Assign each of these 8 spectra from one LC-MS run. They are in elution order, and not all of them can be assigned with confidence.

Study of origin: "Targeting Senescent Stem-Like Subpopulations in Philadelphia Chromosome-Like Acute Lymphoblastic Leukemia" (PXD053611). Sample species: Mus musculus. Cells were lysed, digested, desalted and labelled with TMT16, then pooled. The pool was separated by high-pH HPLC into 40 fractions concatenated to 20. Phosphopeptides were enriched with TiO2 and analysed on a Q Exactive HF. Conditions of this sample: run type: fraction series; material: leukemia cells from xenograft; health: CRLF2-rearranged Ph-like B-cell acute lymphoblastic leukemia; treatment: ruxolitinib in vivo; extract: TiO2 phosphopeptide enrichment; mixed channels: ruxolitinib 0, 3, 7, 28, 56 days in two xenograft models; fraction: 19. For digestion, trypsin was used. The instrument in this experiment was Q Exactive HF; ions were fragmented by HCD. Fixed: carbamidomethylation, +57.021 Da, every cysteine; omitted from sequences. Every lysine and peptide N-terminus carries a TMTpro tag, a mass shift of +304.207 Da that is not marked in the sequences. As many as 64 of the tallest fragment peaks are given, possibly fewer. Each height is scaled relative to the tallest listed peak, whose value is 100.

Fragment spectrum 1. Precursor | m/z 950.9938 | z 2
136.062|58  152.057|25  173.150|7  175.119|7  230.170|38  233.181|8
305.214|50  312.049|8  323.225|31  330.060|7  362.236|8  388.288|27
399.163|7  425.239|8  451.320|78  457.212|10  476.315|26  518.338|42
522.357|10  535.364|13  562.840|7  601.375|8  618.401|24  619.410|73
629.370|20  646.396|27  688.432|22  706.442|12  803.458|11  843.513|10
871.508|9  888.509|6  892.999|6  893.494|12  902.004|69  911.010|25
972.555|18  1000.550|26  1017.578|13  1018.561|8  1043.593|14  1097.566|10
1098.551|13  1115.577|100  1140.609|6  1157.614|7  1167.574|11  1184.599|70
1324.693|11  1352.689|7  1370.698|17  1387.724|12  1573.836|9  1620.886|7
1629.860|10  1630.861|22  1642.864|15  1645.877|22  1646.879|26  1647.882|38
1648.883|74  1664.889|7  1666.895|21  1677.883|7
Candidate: GRQPGAEDS[+79.9663]PAK, 99%
Taxon: Mus musculus
Fragment matches:
  451.320 y1
  522.357 y2
  619.410 y3
  362.236 b1
  518.338 b2
  646.396 b3
  871.508 b6
  1000.550 b7
  1115.577 b8
  688.432 y4-H3PO4
  803.458 y5-H3PO4
  1157.614 y9-H3PO4
  629.370 b3-NH3
  1097.566 b8-H2O
  1098.551 b8-NH3
  1184.599 b9-H3PO4
  1352.689 b11-H3PO4
  618.401 a3
  843.513 a6
  972.555 a7
  902.004 precursor-H3PO4 2+
  305.214 whole tag

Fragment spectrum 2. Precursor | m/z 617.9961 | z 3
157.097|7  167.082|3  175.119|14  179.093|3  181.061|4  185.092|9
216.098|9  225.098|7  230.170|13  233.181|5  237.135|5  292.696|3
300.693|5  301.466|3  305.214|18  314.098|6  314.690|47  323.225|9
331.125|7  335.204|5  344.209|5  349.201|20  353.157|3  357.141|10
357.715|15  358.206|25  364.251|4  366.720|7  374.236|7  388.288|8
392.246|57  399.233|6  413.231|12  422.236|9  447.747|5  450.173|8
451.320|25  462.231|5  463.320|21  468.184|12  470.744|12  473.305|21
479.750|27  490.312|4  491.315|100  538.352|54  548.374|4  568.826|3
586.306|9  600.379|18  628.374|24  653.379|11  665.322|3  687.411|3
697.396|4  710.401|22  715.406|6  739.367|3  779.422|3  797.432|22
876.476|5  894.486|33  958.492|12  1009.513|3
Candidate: SVHSQDPSGDSK, 99%
Taxon: Mus musculus
Fragment matches:
  451.320 y1
  538.352 y2
  653.379 y3
  710.401 y4
  797.432 y5
  894.486 y6
  447.747 y6 2+
  1009.513 y7
  392.246 b1
  491.315 b2
  628.374 b3
  314.690 b3 2+
  715.406 b4
  358.206 b4 2+
  422.236 b5 2+
  958.492 b6
  479.750 b6 2+
  779.422 y5-H2O
  876.476 y6-H2O
  473.305 b2-H2O
  697.396 b4-H2O
  349.201 b4-H2O 2+
  413.231 b5-H2O 2+
  470.744 b6-H2O 2+
  364.251 a1
  463.320 a2
  600.379 a3
  687.411 a4
  157.097 internal PS-CO
  167.082 internal PS-H2O
  185.092 internal PS
  216.098 internal SQ
  225.098 internal HS
  237.135 internal VH
  331.125 internal SQD
  353.157 internal HSQ
  357.141 internal DPSG
  468.184 internal HSQD
  305.214 whole tag

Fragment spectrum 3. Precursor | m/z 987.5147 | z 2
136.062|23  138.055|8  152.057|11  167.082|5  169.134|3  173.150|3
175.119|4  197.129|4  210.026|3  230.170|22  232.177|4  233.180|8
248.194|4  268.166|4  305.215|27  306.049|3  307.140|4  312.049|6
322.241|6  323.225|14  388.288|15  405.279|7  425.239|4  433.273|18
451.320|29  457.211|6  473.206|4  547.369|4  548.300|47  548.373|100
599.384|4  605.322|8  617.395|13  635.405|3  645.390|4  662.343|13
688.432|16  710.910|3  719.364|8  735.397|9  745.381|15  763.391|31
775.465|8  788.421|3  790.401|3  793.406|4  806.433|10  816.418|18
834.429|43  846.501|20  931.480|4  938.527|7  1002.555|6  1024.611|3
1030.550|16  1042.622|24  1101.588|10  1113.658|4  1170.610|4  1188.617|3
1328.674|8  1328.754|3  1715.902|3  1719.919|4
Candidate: QDGGTAPVAAS[+79.9663]SPK, 50%; alternatively QDGGTAPVAASS[+79.9663]PK, 45%
The doubt is over which residue is modified.
Taxon: Mus musculus
Fragment matches (top candidate):
  451.320 y1
  548.373 y2
  635.405 y3
  433.273 b1
  548.300 b2
  605.322 b3
  662.343 b4
  763.391 b5
  834.429 b6
  931.480 b7
  1030.550 b8
  1101.588 b9
  617.395 y3-H2O
  775.465 y5-H3PO4
  846.501 y6-H3PO4
  1042.622 y8-H3PO4
  1113.658 y9-H3PO4
  1328.754 y12-H3PO4
  745.381 b5-H2O
  816.418 b6-H2O
  1328.674 b12-H3PO4
  405.279 a1
  735.397 a5
  806.433 a6
  1002.555 a8
  938.527 precursor-H3PO4 2+
  169.134 internal PV-CO
  197.129 internal PV
  268.166 internal APV
  305.215 whole tag

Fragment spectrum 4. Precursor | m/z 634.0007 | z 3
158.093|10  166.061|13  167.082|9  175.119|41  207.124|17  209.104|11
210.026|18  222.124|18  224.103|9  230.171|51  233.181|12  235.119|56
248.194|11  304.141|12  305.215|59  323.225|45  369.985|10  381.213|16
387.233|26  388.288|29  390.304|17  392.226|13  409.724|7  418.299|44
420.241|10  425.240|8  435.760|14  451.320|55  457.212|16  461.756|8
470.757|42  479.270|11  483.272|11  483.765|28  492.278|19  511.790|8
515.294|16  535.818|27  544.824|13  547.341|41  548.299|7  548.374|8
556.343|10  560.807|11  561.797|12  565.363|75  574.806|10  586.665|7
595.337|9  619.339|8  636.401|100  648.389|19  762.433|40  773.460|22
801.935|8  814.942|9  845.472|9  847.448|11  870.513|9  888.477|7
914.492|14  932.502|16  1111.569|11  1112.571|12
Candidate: LETNTS[+79.9663]PHANK, 80%; alternatively LETNT[+79.9663]SPHANK, 20%
The doubt is over which residue is modified.
Taxon: Mus musculus
Fragment matches (top candidate):
  451.320 y1
  565.363 y2
  636.401 y3
  773.460 y4
  387.233 y4 2+
  870.513 y5
  435.760 y5 2+
  418.299 b1
  547.341 b2
  648.389 b3
  762.433 b4
  845.472 b5-H2O
  932.502 b6-H3PO4
  390.304 a1
  305.215 whole tag

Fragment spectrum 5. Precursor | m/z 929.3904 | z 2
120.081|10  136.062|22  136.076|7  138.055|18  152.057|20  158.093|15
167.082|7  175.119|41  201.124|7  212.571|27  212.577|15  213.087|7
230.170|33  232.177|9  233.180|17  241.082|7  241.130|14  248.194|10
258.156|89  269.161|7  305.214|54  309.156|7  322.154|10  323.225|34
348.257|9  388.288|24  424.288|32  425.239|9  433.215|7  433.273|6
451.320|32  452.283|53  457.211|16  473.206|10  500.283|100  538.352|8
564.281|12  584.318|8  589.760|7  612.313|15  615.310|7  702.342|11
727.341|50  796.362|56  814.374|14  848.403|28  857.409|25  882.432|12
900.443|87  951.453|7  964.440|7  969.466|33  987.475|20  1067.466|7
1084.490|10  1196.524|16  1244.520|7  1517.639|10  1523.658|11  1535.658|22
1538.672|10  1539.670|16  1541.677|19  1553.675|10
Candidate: FCDS[+79.9663]PTSDLEM[+15.9949]R, 80%; alternatively FCDSPTS[+79.9663]DLEM[+15.9949]R, 10%; alternatively FCDSPT[+79.9663]SDLEM[+15.9949]R, 5%
The doubt is over which residue is modified.
Fragment matches (top candidate):
  175.119 y1
  322.154 y2
  564.281 y4
  964.440 y8
  452.283 b1
  612.313 b2
  727.341 b3
  158.093 y1-NH3
  258.156 y2-CH4SO
  500.283 y4-CH4SO
  615.310 y5-CH4SO
  702.342 y6-CH4SO
  900.443 y8-CH4SO
  796.362 b4-H3PO4
  1196.524 b8-H3PO4
  424.288 a1
  584.318 a2
  120.081 F immonium
  305.214 whole tag

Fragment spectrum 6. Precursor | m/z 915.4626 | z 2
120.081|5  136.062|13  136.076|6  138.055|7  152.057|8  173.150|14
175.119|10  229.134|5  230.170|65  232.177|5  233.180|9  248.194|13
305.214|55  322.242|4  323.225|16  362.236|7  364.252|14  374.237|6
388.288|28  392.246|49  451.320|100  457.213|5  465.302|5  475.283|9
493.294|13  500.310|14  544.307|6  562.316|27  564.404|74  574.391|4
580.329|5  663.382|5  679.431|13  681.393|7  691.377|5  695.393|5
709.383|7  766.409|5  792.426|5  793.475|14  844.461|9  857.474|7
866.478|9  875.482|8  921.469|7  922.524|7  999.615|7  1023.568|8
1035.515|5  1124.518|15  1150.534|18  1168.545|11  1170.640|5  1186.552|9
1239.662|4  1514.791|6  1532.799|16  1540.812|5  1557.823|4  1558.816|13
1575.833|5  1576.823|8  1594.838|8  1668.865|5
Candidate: STS[+79.9663]FTENDLK, 95%
Taxon: Mus musculus
Fragment matches:
  451.320 y1
  564.404 y2
  679.431 y3
  793.475 y4
  922.524 y5
  1023.568 y6
  1170.640 y7
  392.246 b1
  493.294 b2
  1239.662 y8-H3PO4
  475.283 b2-H2O
  562.316 b3-H3PO4
  709.383 b4-H3PO4
  1168.545 b8-H3PO4
  364.252 a1
  465.302 a2
  866.478 precursor-H3PO4 2+
  120.081 F immonium
  305.214 whole tag

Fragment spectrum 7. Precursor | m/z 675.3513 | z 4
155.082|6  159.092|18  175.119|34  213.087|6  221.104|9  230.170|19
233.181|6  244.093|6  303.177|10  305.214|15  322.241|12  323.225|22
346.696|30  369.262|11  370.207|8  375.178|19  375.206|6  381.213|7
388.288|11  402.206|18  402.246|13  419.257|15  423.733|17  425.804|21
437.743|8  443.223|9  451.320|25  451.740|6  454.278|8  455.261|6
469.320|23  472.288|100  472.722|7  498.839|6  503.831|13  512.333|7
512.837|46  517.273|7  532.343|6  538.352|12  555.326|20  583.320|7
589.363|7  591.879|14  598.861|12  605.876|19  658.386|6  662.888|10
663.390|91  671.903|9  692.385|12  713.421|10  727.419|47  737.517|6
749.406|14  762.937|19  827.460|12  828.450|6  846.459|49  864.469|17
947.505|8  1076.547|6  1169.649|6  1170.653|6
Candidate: KLSSWDQAETPGHT[+79.9663]PSLR, 99%
Taxon: Mus musculus
Fragment matches:
  175.119 y1
  472.288 y4
  472.722 y8 2+
  737.517 b1
  369.262 b1 2+
  425.804 b2 2+
  469.320 b3 2+
  512.837 b4 2+
  605.876 b5 2+
  663.390 b6 2+
  727.419 b7 2+
  762.937 b8 2+
  827.460 b9 2+
  454.278 y4-H2O
  455.261 y4-NH3
  555.326 y5-H3PO4
  692.385 y6-H3PO4
  346.696 y6-H3PO4 2+
  749.406 y7-H3PO4
  375.206 y7-H3PO4 2+
  846.459 y8-H3PO4
  423.733 y8-H3PO4 2+
  947.505 y9-H3PO4
  1076.547 y10-H3PO4
  503.831 b4-H2O 2+
  155.082 internal PG
  244.093 internal DQ
  159.092 W immonium
  305.214 whole tag

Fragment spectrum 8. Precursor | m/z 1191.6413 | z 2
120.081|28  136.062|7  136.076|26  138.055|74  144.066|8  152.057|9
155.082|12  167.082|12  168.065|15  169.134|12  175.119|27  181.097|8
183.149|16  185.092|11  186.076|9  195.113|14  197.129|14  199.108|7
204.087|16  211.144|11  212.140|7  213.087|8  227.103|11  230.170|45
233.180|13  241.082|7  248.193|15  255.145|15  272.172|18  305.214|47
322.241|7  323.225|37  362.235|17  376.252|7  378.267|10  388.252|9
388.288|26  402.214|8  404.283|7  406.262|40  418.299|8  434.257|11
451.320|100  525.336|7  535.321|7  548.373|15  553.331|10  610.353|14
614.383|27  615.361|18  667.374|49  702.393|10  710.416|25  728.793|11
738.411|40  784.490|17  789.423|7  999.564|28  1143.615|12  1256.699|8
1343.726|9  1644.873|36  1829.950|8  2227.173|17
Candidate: TFGGAPGFSLGSPLSSPVFPR, 99%
Taxon: Mus musculus
Fragment matches:
  175.119 y1
  272.172 y2
  615.361 y5
  702.393 y6
  789.423 y7
  999.564 y9
  1143.615 y11
  1256.699 y12
  1343.726 y13
  1644.873 y16
  1829.950 y19
  406.262 b1
  553.331 b2
  610.353 b3
  667.374 b4
  738.411 b5
  255.145 y2-NH3
  402.214 y3-NH3
  535.321 b2-H2O
  378.267 a1
  525.336 a2
  710.416 a5
  120.081 F immonium
  305.214 whole tag